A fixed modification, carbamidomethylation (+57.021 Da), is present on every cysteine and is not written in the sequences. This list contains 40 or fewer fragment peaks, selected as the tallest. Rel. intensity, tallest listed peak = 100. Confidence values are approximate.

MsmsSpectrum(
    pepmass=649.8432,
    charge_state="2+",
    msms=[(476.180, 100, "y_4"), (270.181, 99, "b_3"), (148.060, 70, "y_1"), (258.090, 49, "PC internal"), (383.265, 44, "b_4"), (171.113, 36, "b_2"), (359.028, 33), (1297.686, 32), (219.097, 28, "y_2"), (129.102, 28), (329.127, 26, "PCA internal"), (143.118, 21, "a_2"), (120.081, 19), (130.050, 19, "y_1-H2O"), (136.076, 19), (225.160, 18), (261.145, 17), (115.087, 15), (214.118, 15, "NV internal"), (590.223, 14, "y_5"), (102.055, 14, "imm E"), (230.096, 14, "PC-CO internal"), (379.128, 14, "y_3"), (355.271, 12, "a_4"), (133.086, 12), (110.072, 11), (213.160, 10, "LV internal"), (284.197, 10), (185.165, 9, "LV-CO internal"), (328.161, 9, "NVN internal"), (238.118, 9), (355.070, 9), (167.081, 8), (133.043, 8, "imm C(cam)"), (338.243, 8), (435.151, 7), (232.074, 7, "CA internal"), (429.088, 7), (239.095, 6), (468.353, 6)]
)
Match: GLVLINVNPCAE
How sure: 99%
Also possible: n/a
Precursor error: +1.4 ppm; Cleavages seen: 8 of 11; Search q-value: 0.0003; Species: Homo sapiens; Order not shown by the fragments: G1-L2, I5-V7

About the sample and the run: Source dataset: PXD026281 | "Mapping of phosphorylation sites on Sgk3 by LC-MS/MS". Sampled organism(s): Homo sapiens. Recorded for this sample: strain: HEK 293T cells (expression host); material: purified recombinant Sgk3 protein; extract: GluC digest. Protease used: Glu-C. Instrument: Q Exactive. Fragments with a clear isotope pattern were recalculated as singly charged ions.